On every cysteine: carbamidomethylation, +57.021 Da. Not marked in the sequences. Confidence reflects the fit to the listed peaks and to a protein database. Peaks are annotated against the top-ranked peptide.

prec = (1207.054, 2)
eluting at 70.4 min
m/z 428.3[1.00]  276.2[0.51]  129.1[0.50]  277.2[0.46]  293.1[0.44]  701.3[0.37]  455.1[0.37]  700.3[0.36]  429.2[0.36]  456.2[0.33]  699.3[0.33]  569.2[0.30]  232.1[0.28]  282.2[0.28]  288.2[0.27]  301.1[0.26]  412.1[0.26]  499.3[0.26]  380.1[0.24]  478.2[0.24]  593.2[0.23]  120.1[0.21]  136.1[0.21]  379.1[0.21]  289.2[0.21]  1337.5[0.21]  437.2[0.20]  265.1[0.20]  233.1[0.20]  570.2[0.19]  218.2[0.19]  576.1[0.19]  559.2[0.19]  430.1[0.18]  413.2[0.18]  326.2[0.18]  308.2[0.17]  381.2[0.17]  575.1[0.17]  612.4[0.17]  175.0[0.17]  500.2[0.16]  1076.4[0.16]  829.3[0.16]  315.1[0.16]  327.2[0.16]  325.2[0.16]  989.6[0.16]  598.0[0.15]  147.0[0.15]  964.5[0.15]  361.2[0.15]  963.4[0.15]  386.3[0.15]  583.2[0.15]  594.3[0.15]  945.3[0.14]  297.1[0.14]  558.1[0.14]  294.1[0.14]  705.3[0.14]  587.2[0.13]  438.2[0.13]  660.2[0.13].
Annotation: 147.0 is y1 +K, 218.2 is y2 +A, 428.3 is y4 +PL, 499.3 is y5 +A, 612.4 is y6 +L, 293.1 is b2 +YE, 478.2 is b4 +GQ, 593.2 is b5 +D, 129.1 is y1-H2O, 575.1 is b5-H2O, 576.1 is b5-NH3, 265.1 is a2, 429.2 is y4 isotope
Peptide candidates:
1. YEGQDIVSN(deam)ASCTTNCLAPLAK: moderate, 65%
2. YEGQDIVSNASCTTN(deam)CLAPLAK: very weak, 20%
Same sequence; the site is what is uncertain.

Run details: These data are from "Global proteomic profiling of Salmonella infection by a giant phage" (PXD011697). organism=Salmonella phage SPN3US. Recorded for this sample: material: cells; medium: M9CA medium with glucose. Proteolysis was carried out with trypsin. The instrument in this experiment was Orbitrap Fusion Lumos. Fragment masses are of low resolution, good to about 0.5 m/z.